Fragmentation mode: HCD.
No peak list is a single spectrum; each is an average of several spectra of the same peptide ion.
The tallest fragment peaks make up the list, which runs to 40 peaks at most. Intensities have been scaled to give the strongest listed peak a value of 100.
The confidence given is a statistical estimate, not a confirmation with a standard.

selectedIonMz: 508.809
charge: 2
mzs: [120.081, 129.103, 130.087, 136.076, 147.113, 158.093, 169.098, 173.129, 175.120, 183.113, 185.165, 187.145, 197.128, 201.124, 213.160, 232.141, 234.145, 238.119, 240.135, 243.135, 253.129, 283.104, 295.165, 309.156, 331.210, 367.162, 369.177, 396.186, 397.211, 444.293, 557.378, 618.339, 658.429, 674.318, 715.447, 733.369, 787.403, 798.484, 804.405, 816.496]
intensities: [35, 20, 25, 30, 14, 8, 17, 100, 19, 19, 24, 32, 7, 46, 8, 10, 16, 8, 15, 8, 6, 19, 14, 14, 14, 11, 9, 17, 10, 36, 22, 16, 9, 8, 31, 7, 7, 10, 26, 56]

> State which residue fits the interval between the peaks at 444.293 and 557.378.
Here the gap is 113.085, a match for leucine or isoleucine (L/I) with its residue mass of 113.084.

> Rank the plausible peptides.
SLTGTIIVGR
How sure: 99%
Runners-up: -

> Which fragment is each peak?
175.120  y1
232.141  y2
331.210  y3
444.293  y4
557.378  y5
658.429  y6
715.447  y7
816.496  y8
201.124  b2
158.093  y1-NH3
798.484  y8-H2O
183.113  b2-H2O
173.129  a2
185.165  int. IV-CO
213.160  int. IV